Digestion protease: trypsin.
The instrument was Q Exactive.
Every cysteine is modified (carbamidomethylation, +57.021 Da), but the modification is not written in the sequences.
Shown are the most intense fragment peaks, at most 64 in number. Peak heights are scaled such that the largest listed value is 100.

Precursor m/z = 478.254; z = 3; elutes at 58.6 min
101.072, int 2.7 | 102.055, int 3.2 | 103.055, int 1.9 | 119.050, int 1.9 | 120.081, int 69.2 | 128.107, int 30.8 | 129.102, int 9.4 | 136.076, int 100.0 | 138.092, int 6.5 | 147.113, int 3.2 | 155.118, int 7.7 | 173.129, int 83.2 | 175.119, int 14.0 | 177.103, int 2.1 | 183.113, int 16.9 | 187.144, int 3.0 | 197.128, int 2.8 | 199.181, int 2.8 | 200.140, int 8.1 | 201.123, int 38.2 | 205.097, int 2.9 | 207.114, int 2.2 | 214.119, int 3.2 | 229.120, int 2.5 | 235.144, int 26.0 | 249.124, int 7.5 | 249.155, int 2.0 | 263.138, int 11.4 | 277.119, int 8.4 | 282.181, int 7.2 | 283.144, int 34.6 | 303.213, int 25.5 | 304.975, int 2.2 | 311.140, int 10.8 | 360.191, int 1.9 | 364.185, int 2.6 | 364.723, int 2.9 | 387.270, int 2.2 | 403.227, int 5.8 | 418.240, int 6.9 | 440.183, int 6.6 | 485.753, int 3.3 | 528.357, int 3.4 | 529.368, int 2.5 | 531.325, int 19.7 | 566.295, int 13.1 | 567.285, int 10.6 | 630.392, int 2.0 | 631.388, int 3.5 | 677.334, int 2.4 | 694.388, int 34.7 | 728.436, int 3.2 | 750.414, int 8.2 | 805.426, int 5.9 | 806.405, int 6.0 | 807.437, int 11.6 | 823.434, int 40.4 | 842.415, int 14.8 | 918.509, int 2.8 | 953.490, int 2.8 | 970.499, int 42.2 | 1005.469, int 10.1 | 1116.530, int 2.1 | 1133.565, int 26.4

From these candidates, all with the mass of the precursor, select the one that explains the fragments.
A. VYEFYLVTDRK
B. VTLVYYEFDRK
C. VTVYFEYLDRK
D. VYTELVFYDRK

The answer is C. For the b and y ions, the match counts are 4 for A, 4 for B, 11 for C and 5 for D.

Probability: 0.99
Fragment ions:
102.06	imm E
120.08	imm F
129.10	y1-H2O
136.08	imm Y
147.11	y1
173.13	a2
183.11	b2-H2O
201.12	b2
229.12	LD internal
235.14	VY-CO internal
249.12	FE-CO internal
263.14	VY internal
277.12	FE internal
282.18	b3-H2O
283.14	YF-CO internal
303.21	y2
311.14	YF internal
364.19	TVY internal
418.24	y3
440.18	YFE internal
485.75	y7++
531.33	y4
567.29	y8++
694.39	y5
805.43	y6-H2O
806.41	y6-NH3
823.43	y6
970.50	y7
1116.53	y8-NH3
1133.57	y8